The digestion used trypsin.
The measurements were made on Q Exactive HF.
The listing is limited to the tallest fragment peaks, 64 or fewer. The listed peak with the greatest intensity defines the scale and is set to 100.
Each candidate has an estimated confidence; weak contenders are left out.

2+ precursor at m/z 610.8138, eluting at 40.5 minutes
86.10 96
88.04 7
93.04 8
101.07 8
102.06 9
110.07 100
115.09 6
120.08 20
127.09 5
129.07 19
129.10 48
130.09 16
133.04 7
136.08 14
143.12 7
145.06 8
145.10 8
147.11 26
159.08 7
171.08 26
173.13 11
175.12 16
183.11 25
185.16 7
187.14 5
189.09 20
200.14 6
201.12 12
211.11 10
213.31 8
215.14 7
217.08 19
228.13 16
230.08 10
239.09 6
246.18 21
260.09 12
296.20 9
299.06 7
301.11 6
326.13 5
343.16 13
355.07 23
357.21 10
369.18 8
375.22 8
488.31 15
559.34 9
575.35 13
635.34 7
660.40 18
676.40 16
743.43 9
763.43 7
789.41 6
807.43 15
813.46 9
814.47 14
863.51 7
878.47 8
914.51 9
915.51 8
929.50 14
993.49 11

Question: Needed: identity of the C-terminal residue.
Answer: Residue: lysine (K).

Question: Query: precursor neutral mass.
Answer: Multiplying (m/z − 1.00728) by 2 gives a neutral mass of 1219.613 Da.

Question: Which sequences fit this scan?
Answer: LNDAM[+15.9949]TALEVK (prob. 99%)

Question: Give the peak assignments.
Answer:
* 86.10 = immonium L/I
* 129.10 = y1-H2O
* 147.11 = y1
* 246.18 = y2
* 660.40 = y6
* 228.13 = b2
* 130.09 = y1-NH3
* 807.43 = y7
* 488.31 = y4
* 814.47 = y8-CH4SO
* 343.16 = b3
* 993.49 = y9
* 211.11 = b2-NH3
* 357.21 = y3-H2O
* 559.34 = y5
* 743.43 = y7-CH4SO
* 102.06 = immonium E
* 375.22 = y3
* 88.04 = immonium D
* 301.11 = internal NDA
* 200.14 = a2
* 789.41 = y7-H2O
* 326.13 = b3-NH3

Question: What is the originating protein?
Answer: C1q domain-containing protein (DPMN_085400, A0A9D3YCC4), residues 72 to 82; the same sequence is also encoded elsewhere (other genes: 4).

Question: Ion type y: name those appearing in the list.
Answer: y1, y2, y3, y4, y5, y6, y7 and y9.

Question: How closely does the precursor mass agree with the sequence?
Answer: The error is +1.0 ppm, given a calculated m/z of 610.8132.